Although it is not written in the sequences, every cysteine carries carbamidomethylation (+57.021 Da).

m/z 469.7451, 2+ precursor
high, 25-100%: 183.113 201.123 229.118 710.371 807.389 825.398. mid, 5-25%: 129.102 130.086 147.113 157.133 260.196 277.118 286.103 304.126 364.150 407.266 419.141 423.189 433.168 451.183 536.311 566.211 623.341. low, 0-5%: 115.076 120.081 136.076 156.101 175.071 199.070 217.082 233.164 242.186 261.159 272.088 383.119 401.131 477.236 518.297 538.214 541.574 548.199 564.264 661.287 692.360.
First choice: LDSSEFLK
ID confidence: almost certain
Monoisotopic mass: 937.4757 Da | Mass error: -0.0 ppm | Cleavages seen: 7 of 7 | From protein: Follistatin-related protein 1 (FSTL1, Q12841) | Taxon: Homo sapiens | Precursor neutral mass: 937.476 Da | Stretches of unproven order: none
Peak assignments:
imm(F)	120.08
y1-H2O	129.10
y1-NH3	130.09
y1	147.11
internal SS	175.07
internal SE-H2O	199.07
a2	201.12
internal SE	217.08
b2	229.12
internal FL-CO	233.16
y2-H2O	242.19
y2	260.20
internal FL	261.16
internal EF	277.12
internal SEF	364.15
y3	407.27
internal DSSE	419.14
internal SSEF	451.18
internal SEFL	477.24
y4-H2O	518.30
y4	536.31
y5	623.34
b6-H2O	661.29
y6-H2O	692.36
y6	710.37
y7-H2O	807.39
y7	825.40

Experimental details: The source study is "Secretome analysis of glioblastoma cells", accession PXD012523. The sample was obtained from Homo sapiens. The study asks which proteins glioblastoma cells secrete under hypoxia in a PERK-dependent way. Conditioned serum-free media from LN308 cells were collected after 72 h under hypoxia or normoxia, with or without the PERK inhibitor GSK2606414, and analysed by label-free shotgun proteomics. Experimental condition: strain: LN308 glioblastoma cell line; material: conditioned medium (secretome); medium: serum-free DMEM; extract: ethanol-precipitated proteins, tryptic digest. Proteolysis: trypsin. Analysis was carried out on Q Exactive.